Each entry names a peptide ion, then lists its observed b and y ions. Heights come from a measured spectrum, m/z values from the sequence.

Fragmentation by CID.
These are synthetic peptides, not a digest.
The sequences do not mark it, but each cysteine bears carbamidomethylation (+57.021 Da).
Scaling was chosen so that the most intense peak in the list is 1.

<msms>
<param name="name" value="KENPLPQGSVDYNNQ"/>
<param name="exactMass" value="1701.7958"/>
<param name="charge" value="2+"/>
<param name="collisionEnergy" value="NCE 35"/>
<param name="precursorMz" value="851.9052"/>
<moz>261.119 372.188 375.162 469.241 538.226 582.325 583.296 653.253 679.377 721.849 752.321 778.871 807.436 839.353 864.457 896.374 951.489 1024.433 1050.558 1121.486 1165.585 1234.570 1328.648 1331.623 1442.691 1445.666 1556.734</moz>
<intensity>0.02 0.04 0.03 0.02 0.05 0.66 0.09 0.06 0.02 0.04 0.05 0.25 0.13 0.02 0.03 0.07 0.06 0.03 0.19 1.00 0.13 0.01 0.11 0.11 0.08 0.04 0.02</intensity>
<label>"y2" "b3" "y3" "b4" "y4" "b5" "b11^2" "y5" "b6" "b13^2" "y6" "b14^2" "b7" "y7" "b8" "y8" "b9" "y9" "b10" "y10" "b11" "y11" "b12" "y12" "b13" "y13" "b14"</label>
</msms>

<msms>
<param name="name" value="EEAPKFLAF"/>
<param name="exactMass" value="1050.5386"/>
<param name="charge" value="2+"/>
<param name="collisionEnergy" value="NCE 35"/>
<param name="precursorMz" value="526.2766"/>
<moz>166.086 237.123 259.092 313.189 330.130 350.207 361.715 397.234 443.737 461.755 497.276 625.371 722.424 793.461 815.430 886.467</moz>
<intensity>1.00 0.60 0.13 0.06 0.11 0.04 0.85 0.17 0.19 0.04 0.15 0.15 0.85 0.28 0.09 0.32</intensity>
<label>"y1" "y2" "b2" "y5^2" "b3" "y3" "y6^2" "y7^2" "b8^2" "y8^2" "y4" "y5" "y6" "y7" "b7" "b8"</label>
</msms>

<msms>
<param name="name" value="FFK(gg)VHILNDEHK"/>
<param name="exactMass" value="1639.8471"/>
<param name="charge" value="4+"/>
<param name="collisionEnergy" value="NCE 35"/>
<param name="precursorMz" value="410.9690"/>
<moz>142.589 147.113 207.111 264.624 269.145 284.172 290.156 295.144 296.169 318.679 321.646 333.864 335.842 368.865 371.878 378.188 387.208 434.730 443.750 449.577 498.600 500.292 537.282 552.793 557.314 614.827 636.350 642.284 679.349 755.368 773.409</moz>
<intensity>0.03 0.04 0.10 0.02 0.01 0.08 0.01 0.12 0.05 0.01 0.02 0.01 0.09 0.09 0.02 0.10 0.07 0.17 0.18 0.85 1.00 0.08 0.04 0.08 0.05 0.15 0.04 0.08 0.06 0.05 0.01</intensity>
<label>"y2^2" "y1" "y3^2" "y4^2" "b3^2" "y2" "y7^3" "b2" "b6^3" "b4^2" "y5^2" "b7^3" "y8^3" "y9^3" "b8^3" "y6^2" "b5^2" "y7^2" "b6^2" "y10^3" "y11^3" "b7^2" "b3" "y9^2" "b8^2" "b9^2" "b4" "y5" "b10^2" "y6" "b5"</label>
</msms>

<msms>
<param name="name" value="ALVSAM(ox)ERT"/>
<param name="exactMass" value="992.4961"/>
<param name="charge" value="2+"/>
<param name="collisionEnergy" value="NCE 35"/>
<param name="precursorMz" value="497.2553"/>
<moz>185.128 276.167 284.197 355.661 371.229 405.209 437.726 442.266 461.737 552.245 589.301 623.282 710.314 718.344 809.382 874.445</moz>
<intensity>0.28 0.04 0.23 0.02 0.07 1.00 0.45 0.06 0.06 0.14 0.04 0.16 0.83 0.04 0.36 0.06</intensity>
<label>"b2" "y2" "b3" "y6^2" "b4" "y3" "b8^2" "b5" "y8^2" "y4" "b6" "y5" "y6" "b7" "y7" "b8"</label>
</msms>

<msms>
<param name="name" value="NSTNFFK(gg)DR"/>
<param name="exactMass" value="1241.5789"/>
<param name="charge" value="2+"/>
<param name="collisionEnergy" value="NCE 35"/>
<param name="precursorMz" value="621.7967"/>
<moz>175.119 202.082 290.146 303.130 413.714 417.173 470.735 477.227 521.259 532.284 564.241 679.352 711.310 826.421 940.464 953.448 1041.511 1068.474</moz>
<intensity>0.02 0.13 0.25 0.04 0.02 0.06 0.08 0.04 0.68 0.49 0.98 1.00 0.05 0.55 0.72 0.13 0.31 0.10</intensity>
<label>"y1" "b2" "y2" "b3" "y5^2" "b4" "y6^2" "b7^2" "y7^2" "y3" "b5" "y4" "b6" "y5" "y6" "b7" "y7" "b8"</label>
</msms>